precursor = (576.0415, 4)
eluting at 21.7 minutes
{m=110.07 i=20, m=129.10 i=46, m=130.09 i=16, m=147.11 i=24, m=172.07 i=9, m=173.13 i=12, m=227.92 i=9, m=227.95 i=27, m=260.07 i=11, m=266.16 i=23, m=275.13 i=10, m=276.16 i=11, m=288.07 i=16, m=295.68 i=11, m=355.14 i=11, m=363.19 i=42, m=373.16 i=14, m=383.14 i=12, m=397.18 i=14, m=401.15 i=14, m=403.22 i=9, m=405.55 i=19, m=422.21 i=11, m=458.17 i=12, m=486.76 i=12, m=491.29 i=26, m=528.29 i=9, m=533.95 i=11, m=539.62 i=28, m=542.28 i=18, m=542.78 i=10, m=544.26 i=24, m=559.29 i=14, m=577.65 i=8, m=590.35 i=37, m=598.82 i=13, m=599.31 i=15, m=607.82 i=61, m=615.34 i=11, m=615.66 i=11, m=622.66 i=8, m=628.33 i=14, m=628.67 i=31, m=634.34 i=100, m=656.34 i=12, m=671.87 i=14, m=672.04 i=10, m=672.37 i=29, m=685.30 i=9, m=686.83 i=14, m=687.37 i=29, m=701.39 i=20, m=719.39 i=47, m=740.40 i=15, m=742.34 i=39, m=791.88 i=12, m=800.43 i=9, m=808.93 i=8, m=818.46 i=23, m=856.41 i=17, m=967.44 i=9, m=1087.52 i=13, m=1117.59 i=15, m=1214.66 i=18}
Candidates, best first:
1. C[+39.9949]GSLGNIHHKPGGGQVEVKSEK (confidence 70%)
Measured neutral mass: 2300.137 Da
Labelled peaks:
- 110.07: imm(H)
- 129.10: y1-H2O
- 130.09: y1-NH3
- 147.11: y1
- 172.07: internal-GN
- 260.07: a3
- 266.16: internal-HK
- 275.13: internal-HH
- 276.16: y2
- 288.07: b3
- 295.68: y5 2+
- 363.19: y3
- 373.16: a4
- 383.14: b4-H2O
- 397.18: internal-PGGGQ
- 401.15: b4
- 405.55: y12 3+
- 422.21: internal-GNIH
- 458.17: b5
- 491.29: y4
- 539.62: y15 3+
- 544.26: b10 2+
- 590.35: y5
- 598.82: y12-H2O 2+
- 599.31: y12-NH3 2+
- 607.82: y12 2+
- 615.34: y17 3+
- 634.34: y18 3+
- 671.87: y13 2+
- 672.04: y19 3+
- 685.30: b7
- 701.39: y6-H2O
- 719.39: y6
- 740.40: y14 2+
- 742.34: b15 2+
- 791.88: b16 2+
- 800.43: y15-NH3 2+
- 808.93: y15 2+
- 818.46: y7
- 856.41: b17 2+
- 1087.52: b10
- 1117.59: y11
- 1214.66: y12

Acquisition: The study's record names Mus musculus and Heterocephalus glaber. Conditions of this sample: extract: in-gel tryptic digest. Digestion was done with trypsin. Measured on Orbitrap Exploris 480 (HCD).